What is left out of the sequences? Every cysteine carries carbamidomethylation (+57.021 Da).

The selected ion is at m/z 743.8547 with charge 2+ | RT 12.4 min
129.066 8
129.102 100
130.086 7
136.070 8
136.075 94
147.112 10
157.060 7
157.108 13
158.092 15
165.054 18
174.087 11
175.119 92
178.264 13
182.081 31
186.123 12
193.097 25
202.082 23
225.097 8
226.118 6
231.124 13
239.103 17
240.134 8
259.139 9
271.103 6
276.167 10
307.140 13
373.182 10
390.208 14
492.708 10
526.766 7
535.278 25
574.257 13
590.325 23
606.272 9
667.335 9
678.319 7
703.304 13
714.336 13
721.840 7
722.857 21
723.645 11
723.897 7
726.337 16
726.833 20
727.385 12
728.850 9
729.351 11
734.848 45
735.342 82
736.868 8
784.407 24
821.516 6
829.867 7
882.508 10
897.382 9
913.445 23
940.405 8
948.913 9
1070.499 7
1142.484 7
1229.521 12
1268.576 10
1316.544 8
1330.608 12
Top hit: NSSEREGHSINTR, probability 0.99
Molecular formula: C57H95N23O24; Calculated monoisotopic mass: 1485.6920 Da; Share of listed intensity explained: 45%; Bonds covered: 10 of 12
What each peak is: 157.108 y1-H2O; 158.092 y1-NH3; 174.087 a2; 175.119 y1; 202.082 b2; 225.097 int(HS); 259.139 y2-NH3; 271.103 b3-H2O; 276.167 y2; 373.182 y3-NH3; 390.208 y3; 492.708 b9++; 526.766 y9-NH3++; 535.278 y9++; 574.257 b5; 590.325 y5; 606.272 b11++; 678.319 y12-NH3++; 703.304 b6; 727.385 y6; 734.848 precursor-H2O++; 735.342 precursor-NH3++; 784.407 y7; 897.382 b8; 913.445 y8

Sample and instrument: Material from Homo sapiens was analysed. Experimental condition: strain: HEK293T expressing RUNX1-Clu-Myc; genotype: overexpression of RUNX1-Clu-Myc; treatment: MG132 then Lanatoside C; dose: MG132 5 µM; time: MG132 1 h, then Lanatoside C 6 h. Proteolysis: trypsin. Acquisition: HCD on Orbitrap Fusion Lumos.